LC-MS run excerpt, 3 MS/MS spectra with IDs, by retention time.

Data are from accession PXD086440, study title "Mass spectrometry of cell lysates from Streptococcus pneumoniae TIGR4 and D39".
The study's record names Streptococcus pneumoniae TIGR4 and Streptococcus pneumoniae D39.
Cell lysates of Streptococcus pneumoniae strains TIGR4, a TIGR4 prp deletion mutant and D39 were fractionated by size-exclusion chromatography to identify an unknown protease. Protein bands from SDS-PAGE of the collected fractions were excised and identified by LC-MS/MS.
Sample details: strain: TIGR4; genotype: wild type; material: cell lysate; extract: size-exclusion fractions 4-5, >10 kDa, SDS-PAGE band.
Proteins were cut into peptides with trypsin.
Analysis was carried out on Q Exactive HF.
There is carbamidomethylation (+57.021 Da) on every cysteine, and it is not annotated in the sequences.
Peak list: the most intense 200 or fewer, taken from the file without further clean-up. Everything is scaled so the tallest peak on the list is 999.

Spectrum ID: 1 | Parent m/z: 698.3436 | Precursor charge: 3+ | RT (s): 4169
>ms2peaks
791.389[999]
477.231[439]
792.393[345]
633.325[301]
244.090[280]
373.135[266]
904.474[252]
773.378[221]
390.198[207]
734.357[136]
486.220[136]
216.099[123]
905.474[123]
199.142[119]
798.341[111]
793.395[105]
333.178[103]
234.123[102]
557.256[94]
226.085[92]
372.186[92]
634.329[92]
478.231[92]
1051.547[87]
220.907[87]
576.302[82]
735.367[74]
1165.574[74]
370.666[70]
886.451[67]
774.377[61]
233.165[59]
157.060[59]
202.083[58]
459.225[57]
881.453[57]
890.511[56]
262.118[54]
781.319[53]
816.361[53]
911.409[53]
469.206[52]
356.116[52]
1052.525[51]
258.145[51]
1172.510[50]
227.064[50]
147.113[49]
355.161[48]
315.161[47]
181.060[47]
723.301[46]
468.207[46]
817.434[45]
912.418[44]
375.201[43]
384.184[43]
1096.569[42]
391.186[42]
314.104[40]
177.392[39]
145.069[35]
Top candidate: NEELANSGINFIGTGVSGGEK
Conf.: 99%
Could also be: n/a
Modifications: none
Theoretical neutral mass: 2092.0073 Da
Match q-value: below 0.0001
Annotation: 147.11: y1 +K | 333.18: y3 +GE | 390.20: y4 +G | 477.23: y5 +S | 576.30: y6 +V | 633.33: y7 +G | 734.36: y8 +T | 791.39: y9 +G | 904.47: y10 +I | 1051.55: y11 +F | 1165.57: y12 +N | 244.09: b2 +NE | 373.14: b3 +E | 486.22: b4 +L | 557.26: b5 +A | 258.15: y2-H2O | 315.16: y3-H2O | 372.19: y4-H2O | 459.23: y5-H2O | 773.38: y9-H2O | 886.45: y10-H2O | 226.09: b2-H2O | 227.06: b2-NH3 | 468.21: b4-H2O | 911.41: b9-NH3 | 1172.51: b11-NH3 | 216.10: a2 | 202.08: NS internal | 234.12: NF-CO internal | 262.12: NF internal | 375.20: INF internal | 478.23: y5 13C | 634.33: y7 13C | 735.37: y8 13C | 774.38: y9-H2O 13C | 792.39: y9 13C | 793.40: y9 13C2 | 905.47: y10 13C | 912.42: b9-NH3 13C

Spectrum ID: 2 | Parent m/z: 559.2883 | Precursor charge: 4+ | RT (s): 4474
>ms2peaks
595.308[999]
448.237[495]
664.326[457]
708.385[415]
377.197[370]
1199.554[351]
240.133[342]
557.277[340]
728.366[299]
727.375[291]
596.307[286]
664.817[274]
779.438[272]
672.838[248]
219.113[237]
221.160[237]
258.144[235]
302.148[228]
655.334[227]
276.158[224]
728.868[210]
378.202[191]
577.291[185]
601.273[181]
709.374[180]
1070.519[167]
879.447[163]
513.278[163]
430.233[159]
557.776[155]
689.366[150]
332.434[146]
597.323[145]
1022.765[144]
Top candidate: KEEVDLRNEVDQAIFATEK
Conf.: 99%
Could also be: n/a
Modifications: none
Theoretical neutral mass: 2233.1226 Da
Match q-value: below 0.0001
Annotation: 276.16: y2 +EK | 377.20: y3 +T | 448.24: y4 +A | 595.31: y5 +F | 708.39: y6 +I | 779.44: y7 +A | 258.14: b2 +KE | 601.27: b5 +EVD | 557.28: b9²⁺ | 664.33: b11²⁺ +VD | 728.37: b12²⁺ +Q | 430.23: y4-H2O | 577.29: y5-H2O | 240.13: b2-H2O | 655.33: b11-H2O²⁺ | 219.11: FA internal | 513.28: LRNE internal | 378.20: y3 13C | 557.78: b9²⁺ 13C | 596.31: y5 13C | 728.87: b12²⁺ 13C

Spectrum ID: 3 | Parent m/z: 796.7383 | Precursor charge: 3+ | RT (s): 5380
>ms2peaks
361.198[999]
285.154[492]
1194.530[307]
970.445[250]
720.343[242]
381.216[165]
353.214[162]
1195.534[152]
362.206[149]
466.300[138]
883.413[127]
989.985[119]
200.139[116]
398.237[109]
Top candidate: LGNLLLAQEEISHSYPFDWR
Conf.: 90%
Could also be: n/a
Modifications: none
Theoretical neutral mass: 2387.1910 Da
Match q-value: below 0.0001
Annotation: 361.20: y2 +WR | 720.34: y5 +PFD | 883.41: y6 +Y | 970.45: y7 +S | 1194.53: y9 +SH | 285.15: b3 +LGN | 398.24: b4 +L | 381.22: b4-NH3 | 1195.53: y9 13C